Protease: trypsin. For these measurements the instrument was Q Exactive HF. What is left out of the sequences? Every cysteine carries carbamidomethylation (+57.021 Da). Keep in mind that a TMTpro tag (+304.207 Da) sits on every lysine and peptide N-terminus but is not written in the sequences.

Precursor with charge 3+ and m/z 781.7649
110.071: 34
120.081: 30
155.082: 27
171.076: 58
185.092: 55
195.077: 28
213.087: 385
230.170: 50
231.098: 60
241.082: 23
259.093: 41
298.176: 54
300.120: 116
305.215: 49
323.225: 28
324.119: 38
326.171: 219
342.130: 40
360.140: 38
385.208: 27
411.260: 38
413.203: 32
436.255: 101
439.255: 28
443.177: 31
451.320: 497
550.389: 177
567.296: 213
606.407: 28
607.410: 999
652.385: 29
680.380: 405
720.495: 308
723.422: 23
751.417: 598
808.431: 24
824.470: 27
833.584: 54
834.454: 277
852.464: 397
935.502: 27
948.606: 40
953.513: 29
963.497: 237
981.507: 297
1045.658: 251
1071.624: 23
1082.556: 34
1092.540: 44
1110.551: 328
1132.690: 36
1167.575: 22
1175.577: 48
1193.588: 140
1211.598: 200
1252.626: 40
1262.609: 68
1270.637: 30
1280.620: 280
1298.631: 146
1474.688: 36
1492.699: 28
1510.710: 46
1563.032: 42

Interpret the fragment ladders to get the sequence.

A precursor at m/z 781.7649 with charge 3+ means a neutral mass of 2342.273 Da.

Reading the y ions from the C-terminus, with water plus a proton (19.018) as the start:
y1 451.320: +432.302 = K(+304.21)
y2 550.389: +99.069 = V
y3 607.410: +57.021 = G
y4 720.495: +113.085 = L/I
y5 833.584: +113.089 = L/I
y6 948.606: +115.022 = D
y7 1045.658: +97.052 = P
y8 1132.690: +87.032 = S
Last y ion to MH+: 1210.59 = a gap, left open

Beginning at a proton (1.007), read the b ions from the N-terminus:
b1 436.255: +435.248 = M with the terminal +304.21
b2 567.296: +131.041 = M
b3 680.380: +113.084 = L/I
b4 751.417: +71.037 = A
b5 852.464: +101.047 = T
b6 981.507: +129.043 = E
b7 1110.551: +129.044 = E
b8 1211.598: +101.047 = T
b9 1298.631: +87.033 = S
b11 1510.710: +212.079 = a gap that fits D + P (order open)

MMLATEETSPDLIGVK, calculated mass 2342.272 Da, is the peptide that was matched. The masses do not tell L from I, so that choice is not read from the ladders.

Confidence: 0.99
Marked peaks: y_1+ = 451.320; y_2+ = 550.389; y_3+ = 607.410; y_4+ = 720.495; y_5+ = 833.584; y_6+ = 948.606; y_7+ = 1045.658; y_8+ = 1132.690; b_1+ = 436.255; b_2+ = 567.296; b_3+ = 680.380; b_4+ = 751.417; b_5+ = 852.464; b_6+ = 981.507; b_7+ = 1110.551; b_8+ = 1211.598; b_9+ = 1298.631; b_11+ = 1510.710; b_5-H2O+ = 834.454; b_6-H2O+ = 963.497; b_7-H2O+ = 1092.540; b_8-H2O+ = 1193.588; b_9-H2O+ = 1280.620; b_11-H2O+ = 1492.699; a_3+ = 652.385; a_4+ = 723.422; a_5+ = 824.470; a_6+ = 953.513; a_7+ = 1082.556; a_9+ = 1270.637; internal-SP = 185.092; internal-PD = 213.087; internal-TE = 231.098; internal-EE-H2O = 241.082; internal-EE = 259.093; internal-SPD = 300.120; internal-PDL = 326.171; internal-TEE-H2O = 342.130; internal-TEE = 360.140; internal-SPDL = 413.203; internal-PDLI = 439.255; whole tag = 305.215